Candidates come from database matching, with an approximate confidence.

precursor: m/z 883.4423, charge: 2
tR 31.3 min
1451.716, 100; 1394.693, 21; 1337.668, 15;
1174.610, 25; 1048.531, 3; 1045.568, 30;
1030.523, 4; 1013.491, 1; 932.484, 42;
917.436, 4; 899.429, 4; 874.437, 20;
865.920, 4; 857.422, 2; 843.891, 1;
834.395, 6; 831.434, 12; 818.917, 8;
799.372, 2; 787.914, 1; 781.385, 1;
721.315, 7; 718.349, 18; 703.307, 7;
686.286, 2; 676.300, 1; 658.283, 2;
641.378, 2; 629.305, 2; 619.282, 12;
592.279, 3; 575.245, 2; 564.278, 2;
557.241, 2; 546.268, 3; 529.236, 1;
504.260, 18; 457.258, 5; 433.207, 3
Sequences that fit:
#1 EK[Carbamidomethyl]GGYEITIVDASNGR 70%
Annotated peaks: 504.260 is y(5) | 564.278 is a(5) | 575.245 is b(5)-NH3 | 592.279 is b(5) | 619.282 is y(6) | 703.307 is b(6)-H2O | 718.349 is y(7) | 721.315 is b(6) | 818.917 is y(15)^2 | 831.434 is y(8) | 834.395 is b(7) | 874.437 is prec-H2O^2 | 917.436 is b(8)-H2O | 932.484 is y(9) | 1030.523 is b(9)-H2O | 1045.568 is y(10) | 1048.531 is b(9) | 1174.610 is y(11) | 1337.668 is y(12) | 1394.693 is y(13) | 1451.716 is y(14)

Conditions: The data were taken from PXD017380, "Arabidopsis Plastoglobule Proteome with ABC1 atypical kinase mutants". The sample material stems from Arabidopsis thaliana. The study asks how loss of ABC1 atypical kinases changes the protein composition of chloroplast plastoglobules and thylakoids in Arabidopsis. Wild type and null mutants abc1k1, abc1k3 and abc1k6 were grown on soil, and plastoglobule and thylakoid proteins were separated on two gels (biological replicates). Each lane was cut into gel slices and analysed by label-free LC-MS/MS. The sample: strain: Col-0; time: 2.5 weeks growth; medium: soil, 16 hour photoperiod. Peptides were produced with trypsin as the protease. Instrument | Q Exactive.